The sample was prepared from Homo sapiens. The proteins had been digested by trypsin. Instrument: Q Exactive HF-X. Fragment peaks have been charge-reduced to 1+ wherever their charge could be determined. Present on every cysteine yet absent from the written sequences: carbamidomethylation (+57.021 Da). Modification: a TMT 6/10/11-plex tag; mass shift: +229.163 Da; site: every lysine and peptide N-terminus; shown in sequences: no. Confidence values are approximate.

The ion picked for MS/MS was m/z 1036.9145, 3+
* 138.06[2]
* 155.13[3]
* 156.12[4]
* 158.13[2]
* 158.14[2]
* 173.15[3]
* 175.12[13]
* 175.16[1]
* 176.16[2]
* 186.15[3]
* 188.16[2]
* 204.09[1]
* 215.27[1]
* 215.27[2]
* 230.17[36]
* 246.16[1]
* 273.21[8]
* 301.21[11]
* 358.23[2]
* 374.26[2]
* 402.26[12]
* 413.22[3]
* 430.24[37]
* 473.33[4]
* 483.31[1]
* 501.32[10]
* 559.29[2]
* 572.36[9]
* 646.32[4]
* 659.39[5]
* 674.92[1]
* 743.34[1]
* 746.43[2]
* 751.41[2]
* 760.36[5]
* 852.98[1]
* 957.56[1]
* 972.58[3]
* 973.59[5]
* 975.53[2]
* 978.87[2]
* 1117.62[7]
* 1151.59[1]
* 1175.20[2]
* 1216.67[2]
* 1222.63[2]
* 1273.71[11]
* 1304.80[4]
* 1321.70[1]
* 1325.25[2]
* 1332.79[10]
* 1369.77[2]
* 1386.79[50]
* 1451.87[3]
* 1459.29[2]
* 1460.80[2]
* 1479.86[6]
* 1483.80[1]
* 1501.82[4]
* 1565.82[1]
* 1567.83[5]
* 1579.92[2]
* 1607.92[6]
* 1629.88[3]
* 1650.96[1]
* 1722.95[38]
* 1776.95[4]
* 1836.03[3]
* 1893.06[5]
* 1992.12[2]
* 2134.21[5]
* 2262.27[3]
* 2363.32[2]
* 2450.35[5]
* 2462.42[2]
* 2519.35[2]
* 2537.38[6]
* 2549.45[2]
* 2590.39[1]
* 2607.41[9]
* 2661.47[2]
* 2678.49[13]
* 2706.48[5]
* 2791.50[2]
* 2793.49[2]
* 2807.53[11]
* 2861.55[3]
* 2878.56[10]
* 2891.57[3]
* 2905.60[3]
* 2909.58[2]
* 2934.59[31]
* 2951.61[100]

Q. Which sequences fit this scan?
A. ATVASSTQKFQDLGVKNSEPSAR (firm)

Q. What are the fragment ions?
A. y1 (175.12) | cleaved tag (230.17) | y2 (246.16) | a1 (273.21) | b1 (301.21) | a2 (374.26) | b2 (402.26) | y4-NH3 (413.22) | y4 (430.24) | a3 (473.33) | b3-H2O (483.31) | b3 (501.32) | y5 (559.29) | b4 (572.36) | y6 (646.32) | b5 (659.39) | y7-NH3 (743.34) | b6 (746.43) | y12++ (751.41) | y7 (760.36) | b12-H2O++ (852.98) | b8 (975.53) | y8 (1117.62) | b16++ (1175.20) | y10 (1273.71) | a9 (1304.80) | b9 (1332.79) | y11-NH3 (1369.77) | y11 (1386.79) | a10 (1451.87) | b22-NH3++ (1459.29) | b10 (1479.86) | y12-H2O (1483.80) | y12 (1501.82) | a11 (1579.92) | b11 (1607.92) | y13 (1629.88) | b12 (1722.95) | y14 (1776.95) | b13 (1836.03) | b14 (1893.06) | b15 (1992.12) | y15 (2134.21) | y16 (2262.27) | y17 (2363.32) | y18 (2450.35) | y19-H2O (2519.35) | y19 (2537.38) | y20-H2O (2590.39) | b19-H2O (2661.47) | y22-NH3 (2791.50)

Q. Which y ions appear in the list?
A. y1, y2, y4, y5, y6, y7, y8, y10, y11, y12, y13, y14, y15, y16, y17, y18 and y19.

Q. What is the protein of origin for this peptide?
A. Septin-9 (SEPTIN9, Q9UHD8), residues 54 to 76.

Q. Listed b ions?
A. b1, b2, b3, b4, b5, b6, b8, b9, b10, b11, b12, b13, b14, b15 and b16.